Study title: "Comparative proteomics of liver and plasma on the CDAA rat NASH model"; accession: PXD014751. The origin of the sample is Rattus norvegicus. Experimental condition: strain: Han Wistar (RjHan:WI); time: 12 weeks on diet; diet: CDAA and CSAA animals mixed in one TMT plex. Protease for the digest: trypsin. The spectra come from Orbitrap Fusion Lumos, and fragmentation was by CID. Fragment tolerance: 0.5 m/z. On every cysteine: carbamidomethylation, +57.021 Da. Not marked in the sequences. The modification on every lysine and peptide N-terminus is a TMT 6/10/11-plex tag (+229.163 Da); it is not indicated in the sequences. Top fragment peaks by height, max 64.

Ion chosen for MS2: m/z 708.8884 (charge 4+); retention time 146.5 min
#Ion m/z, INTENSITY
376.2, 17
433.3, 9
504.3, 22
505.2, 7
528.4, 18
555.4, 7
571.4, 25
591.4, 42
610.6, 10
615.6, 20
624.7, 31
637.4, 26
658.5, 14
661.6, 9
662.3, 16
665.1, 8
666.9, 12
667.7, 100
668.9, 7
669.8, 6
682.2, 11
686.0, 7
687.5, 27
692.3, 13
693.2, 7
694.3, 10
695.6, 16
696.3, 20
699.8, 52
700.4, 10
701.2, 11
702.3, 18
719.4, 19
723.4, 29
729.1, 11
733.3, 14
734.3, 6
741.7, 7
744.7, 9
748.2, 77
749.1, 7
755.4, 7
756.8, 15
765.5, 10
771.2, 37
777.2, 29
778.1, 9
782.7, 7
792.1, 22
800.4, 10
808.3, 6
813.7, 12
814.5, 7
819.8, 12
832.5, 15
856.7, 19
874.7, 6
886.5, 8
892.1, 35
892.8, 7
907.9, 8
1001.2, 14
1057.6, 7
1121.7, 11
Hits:
* IKVCEMLLHECELQSQK	firm
Mods: only the fixed ones | Elemental formula: C114[13C]12H213N28[15N]3O35S3 | Calculated monoisotopic mass: 2831.5316 Da | Mass error: -2.5 ppm | Share of listed intensity explained: 43% | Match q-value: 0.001 | Measured neutral mass: 2831.524 Da | Residues the ladder does not order: I1-K2, V3-M6
Annotated peaks:
376.2	y1
504.3	y2
505.2	y2 13C
591.4	y3
610.6	b6²⁺
624.7	b11³⁺
666.9	b7²⁺
667.7	b12³⁺
694.3	y9²⁺
700.4	b2
719.4	y4
723.4	b8²⁺
748.2	b14³⁺
792.1	b9²⁺
832.5	y5
856.7	b10²⁺
1001.2	b12²⁺
1057.6	b13²⁺
1121.7	b14²⁺ or y7